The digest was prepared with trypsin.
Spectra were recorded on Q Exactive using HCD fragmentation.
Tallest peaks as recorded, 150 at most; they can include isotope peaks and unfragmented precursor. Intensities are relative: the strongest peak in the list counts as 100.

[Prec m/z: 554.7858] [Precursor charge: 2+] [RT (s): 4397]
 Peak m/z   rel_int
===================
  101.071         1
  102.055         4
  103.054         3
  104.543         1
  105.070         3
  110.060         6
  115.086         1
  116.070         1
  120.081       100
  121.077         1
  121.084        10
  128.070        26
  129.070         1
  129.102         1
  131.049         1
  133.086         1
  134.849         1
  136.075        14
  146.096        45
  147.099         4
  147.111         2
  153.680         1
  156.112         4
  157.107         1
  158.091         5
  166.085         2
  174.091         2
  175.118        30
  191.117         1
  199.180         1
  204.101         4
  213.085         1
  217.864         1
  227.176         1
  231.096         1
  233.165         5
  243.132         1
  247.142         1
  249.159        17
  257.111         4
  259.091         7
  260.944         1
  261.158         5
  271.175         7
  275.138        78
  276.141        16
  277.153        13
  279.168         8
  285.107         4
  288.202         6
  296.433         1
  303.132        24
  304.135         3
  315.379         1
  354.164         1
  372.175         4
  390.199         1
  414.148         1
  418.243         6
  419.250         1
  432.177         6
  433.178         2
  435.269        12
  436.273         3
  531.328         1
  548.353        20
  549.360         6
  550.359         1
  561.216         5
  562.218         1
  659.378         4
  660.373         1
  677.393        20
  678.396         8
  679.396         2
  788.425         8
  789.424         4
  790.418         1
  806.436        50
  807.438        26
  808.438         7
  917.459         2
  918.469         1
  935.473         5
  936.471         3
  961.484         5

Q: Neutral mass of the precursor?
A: 1107.557 Da, which is the difference m/z − 1.00728 multiplied by 2.

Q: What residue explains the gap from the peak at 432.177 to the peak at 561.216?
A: Observed 129.039, residue mass 129.043, matched to glutamate (E).

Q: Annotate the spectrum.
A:
ion	m/z
y1	175.118
y2	288.202
y3	435.269
y4	548.353
y5	677.393
y6	806.436
y7	935.473
b1	174.091
b2	303.132
b3	432.177
b4	561.216
y1-H2O	157.107
y1-NH3	158.091
y2-NH3	271.175
y3-NH3	418.243
y4-NH3	531.328
y5-H2O	659.378
y6-H2O	788.425
y7-H2O	917.459
a1	146.096
a2	275.138
int(EE-CO)	231.096
int(LF-CO)	233.165
int(EL)	243.132
int(EE)	259.091
int(LF)	261.158
int(EEL-H2O)	354.164
int(EEL)	372.175
int(ELF)	390.199
imm. E	102.055
imm. F	120.081
imm. F M+1	121.084
a1 M+1	147.099
a2 M+1	276.141
b2 M+1	304.135
y3-NH3 M+1	419.250
b3 M+1	433.178
y3 M+1	436.273
y4 M+1	549.360
y4 M+2	550.359
b4 M+1	562.218
y5 M+1	678.396
y5 M+2	679.396
y6-H2O M+1	789.424
y6 M+1	807.438
y6 M+2	808.438
y7-H2O M+1	918.469
y7 M+1	936.471

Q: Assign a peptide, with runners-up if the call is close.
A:
#1 (+26.02)-FEEELFLR (prob. 90%)

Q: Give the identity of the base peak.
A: The ion imm. F gives the peak at m/z 120.081; it corresponds to the immonium ion of phenylalanine.

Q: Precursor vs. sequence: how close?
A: The m/z calculates to 554.7873, so the error is -2.7 ppm.